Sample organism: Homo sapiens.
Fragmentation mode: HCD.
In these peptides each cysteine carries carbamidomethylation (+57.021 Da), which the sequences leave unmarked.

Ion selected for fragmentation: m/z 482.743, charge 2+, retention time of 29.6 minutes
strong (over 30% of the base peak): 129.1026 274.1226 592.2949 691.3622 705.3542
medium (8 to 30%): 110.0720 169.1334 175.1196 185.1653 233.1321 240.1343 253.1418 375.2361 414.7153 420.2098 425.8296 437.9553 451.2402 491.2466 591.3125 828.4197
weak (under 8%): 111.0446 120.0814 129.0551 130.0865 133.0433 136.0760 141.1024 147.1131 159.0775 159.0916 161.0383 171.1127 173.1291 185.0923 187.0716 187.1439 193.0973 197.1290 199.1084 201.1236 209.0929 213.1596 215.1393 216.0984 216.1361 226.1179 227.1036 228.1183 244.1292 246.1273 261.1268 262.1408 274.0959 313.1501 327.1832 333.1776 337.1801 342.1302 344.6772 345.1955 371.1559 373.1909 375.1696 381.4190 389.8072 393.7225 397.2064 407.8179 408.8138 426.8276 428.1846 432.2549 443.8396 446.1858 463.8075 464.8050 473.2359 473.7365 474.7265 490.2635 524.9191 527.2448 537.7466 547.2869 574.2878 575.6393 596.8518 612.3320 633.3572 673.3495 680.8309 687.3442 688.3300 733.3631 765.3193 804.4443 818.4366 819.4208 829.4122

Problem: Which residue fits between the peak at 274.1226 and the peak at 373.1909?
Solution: The gap equals 99.0683 and corresponds to valine (V), which has a residue mass of 99.0684.

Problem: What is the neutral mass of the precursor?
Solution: (m/z − 1.00728) × 2 = 963.471 Da.

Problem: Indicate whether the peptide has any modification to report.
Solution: No.

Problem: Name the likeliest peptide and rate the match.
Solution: CLVTASADK, near certain, 99%

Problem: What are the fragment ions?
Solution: [(147.1131, "y1"), (262.1408, "y2"), (333.1776, "y3"), (420.2098, "y4"), (491.2466, "y5"), (246.1273, "y5++"), (592.2949, "y6"), (691.3622, "y7"), (804.4443, "y8"), (274.1226, "b2"), (373.1909, "b3"), (129.1026, "y1-H2O"), (130.0865, "y1-NH3"), (244.1292, "y2-H2O"), (473.2359, "y5-H2O"), (574.2878, "y6-H2O"), (673.3495, "y7-H2O"), (337.1801, "y7-H2O++"), (393.7225, "y8-H2O++"), (133.0433, "a1"), (345.1955, "a3"), (473.7365, "prec-H2O++"), (159.0775, "int AS"), (173.1291, "int VT-CO"), (185.1653, "int LV-CO"), (187.0716, "int AD"), (201.1236, "int VT"), (213.1596, "int LV")]

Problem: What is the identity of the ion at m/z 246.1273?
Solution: Assignment for m/z 246.1273: y5++, i.e. the last 5 residues (ASADK), charge 2+.

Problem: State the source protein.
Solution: Periodic tryptophan protein 1 homolog (PWP1, Q13610), residues 400 to 408.

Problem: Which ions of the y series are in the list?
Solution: y1, y2, y3, y4, y5, y6, y7 and y8.

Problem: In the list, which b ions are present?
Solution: b2 and b3.